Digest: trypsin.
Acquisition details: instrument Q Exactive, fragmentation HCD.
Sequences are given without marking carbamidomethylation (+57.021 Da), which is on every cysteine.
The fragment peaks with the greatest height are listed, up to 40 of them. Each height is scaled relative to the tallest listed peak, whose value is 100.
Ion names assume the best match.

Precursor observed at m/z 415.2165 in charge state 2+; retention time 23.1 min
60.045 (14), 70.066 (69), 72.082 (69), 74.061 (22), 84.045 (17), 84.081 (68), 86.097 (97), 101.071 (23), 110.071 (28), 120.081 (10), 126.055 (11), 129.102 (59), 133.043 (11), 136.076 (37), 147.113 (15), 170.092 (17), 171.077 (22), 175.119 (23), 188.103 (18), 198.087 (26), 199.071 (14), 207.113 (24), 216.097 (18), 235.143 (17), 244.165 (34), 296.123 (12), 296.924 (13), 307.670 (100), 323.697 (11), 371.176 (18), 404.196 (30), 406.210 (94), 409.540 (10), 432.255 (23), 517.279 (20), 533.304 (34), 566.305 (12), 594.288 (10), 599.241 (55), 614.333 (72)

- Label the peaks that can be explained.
  y1 +K	147.113
y2 +P	244.165
y3 +C	404.196
y4 +L	517.279
y5 +P	614.333
y5²⁺	307.670
b2 +QS	216.097
y1-H2O	129.102
b2-H2O	198.087
b2-NH3	199.071
b3-NH3	296.123
a1	101.071
a2	188.103
parent-H2O²⁺	406.210
int. PLC	371.176
imm(S)	60.045
imm(P)	70.066
imm(Q-NH3)	84.045
imm(K-NH3)	84.081
imm(L/I)	86.097
imm(C(cam))	133.043

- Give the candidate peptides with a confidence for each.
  {"QSPLCPK": "firm"}